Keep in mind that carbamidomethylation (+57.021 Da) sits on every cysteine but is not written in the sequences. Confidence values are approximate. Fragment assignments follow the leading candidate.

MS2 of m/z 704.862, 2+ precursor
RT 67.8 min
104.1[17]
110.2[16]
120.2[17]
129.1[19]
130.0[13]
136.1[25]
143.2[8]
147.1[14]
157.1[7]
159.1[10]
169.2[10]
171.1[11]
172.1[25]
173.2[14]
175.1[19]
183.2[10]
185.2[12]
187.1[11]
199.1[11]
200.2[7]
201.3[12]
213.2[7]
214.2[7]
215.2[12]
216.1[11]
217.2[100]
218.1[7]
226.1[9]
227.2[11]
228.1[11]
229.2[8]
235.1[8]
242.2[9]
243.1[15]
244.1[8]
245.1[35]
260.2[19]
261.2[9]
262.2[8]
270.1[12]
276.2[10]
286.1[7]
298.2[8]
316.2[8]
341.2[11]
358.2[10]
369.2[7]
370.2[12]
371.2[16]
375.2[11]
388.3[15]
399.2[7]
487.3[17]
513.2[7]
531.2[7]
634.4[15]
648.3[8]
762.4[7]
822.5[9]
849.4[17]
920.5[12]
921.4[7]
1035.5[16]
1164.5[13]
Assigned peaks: {"129.1": "y1-H2O", "147.1": "y1", "217.2": "a2", "242.2": "y2-H2O", "243.1": "y2-NH3", "245.1": "b2", "260.2": "y2", "370.2": "y3-H2O", "371.2": "y3-NH3", "388.3": "y3", "487.3": "y4", "634.4": "y5", "762.4": "y6", "849.4": "y7", "920.5": "y8", "921.4": "y8+i", "1035.5": "y9", "1164.5": "y10"}
Interpretation: MLEDASQFVQLK (prob. 99%)
PTMs: none; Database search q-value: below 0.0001

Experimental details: The sample was sourced from Salmonella phage SPN3US. Experimental condition: material: cells; medium: M9CA medium with glucose. Cleaved with trypsin. Source instrument: Orbitrap Fusion Lumos. The fragment scans are low resolution (about ±0.5 m/z).